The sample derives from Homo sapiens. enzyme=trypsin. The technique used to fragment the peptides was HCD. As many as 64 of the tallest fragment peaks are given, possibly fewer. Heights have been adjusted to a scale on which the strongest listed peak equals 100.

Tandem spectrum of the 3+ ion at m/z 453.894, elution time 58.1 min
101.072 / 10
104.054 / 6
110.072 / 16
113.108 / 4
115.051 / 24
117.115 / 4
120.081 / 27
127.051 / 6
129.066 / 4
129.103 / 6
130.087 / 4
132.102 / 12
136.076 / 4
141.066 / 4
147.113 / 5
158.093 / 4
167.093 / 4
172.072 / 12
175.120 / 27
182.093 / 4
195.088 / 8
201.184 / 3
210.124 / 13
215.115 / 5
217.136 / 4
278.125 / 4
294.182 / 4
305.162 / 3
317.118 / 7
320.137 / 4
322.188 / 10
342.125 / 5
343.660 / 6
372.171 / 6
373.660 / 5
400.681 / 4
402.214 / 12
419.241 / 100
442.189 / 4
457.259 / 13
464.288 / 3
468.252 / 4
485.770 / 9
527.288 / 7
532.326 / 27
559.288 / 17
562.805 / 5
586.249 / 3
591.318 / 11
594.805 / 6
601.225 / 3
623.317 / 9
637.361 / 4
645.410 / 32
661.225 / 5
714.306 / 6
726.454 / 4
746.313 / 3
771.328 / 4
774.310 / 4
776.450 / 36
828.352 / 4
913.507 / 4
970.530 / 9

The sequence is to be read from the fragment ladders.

The precursor, m/z 453.894 with charge state 3+, has neutral mass 1358.660 Da.

The y ladder begins at 19.018 (water plus a proton) and is read from the C-terminus:
y1 175.120: +156.102 = R
y2 322.188: +147.068 = F
y3 419.241: +97.053 = P
y4 532.326: +113.085 = L/I
y5 645.410: +113.084 = L/I
y6 776.450: +131.040 = M
y7 913.507: +137.057 = H
y8 970.530: +57.023 = G
MH+ exceeds the last y ion by 389.14, corresponding to an unassigned stretch

b series | from N-terminus | start H+ (1.007):
b(n) 115.051: +114.044 = tentatively N, or G + G
b(n) 172.072: +57.021 = G
b(n) 828.352: +656.280 = an unassigned stretch

Across the two ladders, b 172.072 to the complement of y 970.530: 218.07 = possibly A + M(+15.99), or M + S (order not shown)

These singly charged ions give only part of the sequence: (114.044 Da)G(218.07 Da)GHMLLPFR. L is written for L/I.

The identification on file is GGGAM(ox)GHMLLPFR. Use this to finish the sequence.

GG accounts for the 114.044 gap (calc. 114.043).
AM(ox) accounts for the 218.07 gap (calc. 218.073).
The peptide's calculated mass is 1358.659 Da.

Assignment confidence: very strong, 99%
Matched peaks: y3 = 419.241; y6 = 776.450; y5 = 645.410; y1 = 175.120; y4 = 532.326; imm F = 120.081; b2 = 115.051; y9++ = 559.288; imm H = 110.072; y7++ = 457.259; y3++ = 210.124; y3-NH3 = 402.214; b3 = 172.072; y11-CH4SO++ = 591.318; y2 = 322.188; internal-GA-CO = 101.072; y8++ = 485.770; y11++ = 623.317; y8 = 970.530; internal-GH = 195.088; y9-CH4SO++ = 527.288; imm M = 104.054; y10++ = 594.805; internal-M(ox)GH = 342.125; y10-CH4SO++ = 562.805; internal-GH-CO = 167.093; b9 = 828.352; y1-NH3 = 158.093; y7 = 913.507; internal-GA = 129.066; y2-NH3 = 305.162